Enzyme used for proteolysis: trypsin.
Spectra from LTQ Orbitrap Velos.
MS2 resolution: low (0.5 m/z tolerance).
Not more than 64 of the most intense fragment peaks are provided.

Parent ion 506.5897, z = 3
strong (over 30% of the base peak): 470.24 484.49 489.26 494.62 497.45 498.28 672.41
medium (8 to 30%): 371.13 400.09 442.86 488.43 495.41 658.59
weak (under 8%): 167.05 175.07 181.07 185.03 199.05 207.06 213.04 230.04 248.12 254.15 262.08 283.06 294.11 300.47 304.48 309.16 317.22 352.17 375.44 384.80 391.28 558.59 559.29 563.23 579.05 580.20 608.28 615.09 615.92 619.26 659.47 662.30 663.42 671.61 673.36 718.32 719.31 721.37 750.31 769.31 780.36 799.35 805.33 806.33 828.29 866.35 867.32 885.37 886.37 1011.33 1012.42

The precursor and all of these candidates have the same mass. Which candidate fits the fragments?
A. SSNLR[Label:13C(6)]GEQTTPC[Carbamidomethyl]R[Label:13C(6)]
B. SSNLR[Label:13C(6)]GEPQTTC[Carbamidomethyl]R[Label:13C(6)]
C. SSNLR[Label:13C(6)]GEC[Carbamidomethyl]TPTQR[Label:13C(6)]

Choose C, SSNLR[Label:13C(6)]GEC[Carbamidomethyl]TPTQR[Label:13C(6)]. The b and y ion matches total 9 for A, 11 for B and 14 for C.

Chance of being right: 0.99
Ion assignments:
* 175.07 = b2
* 181.07 = y1
* 309.16 = y2
* 384.80 = y6(2+)
* 442.86 = y11-18(3+)
* 489.26 = y4-18
* 497.45 = b9-18(2+)
* 608.28 = y5
* 672.41 = y11(2+)
* 1011.33 = b9
* 1012.42 = b9 isotope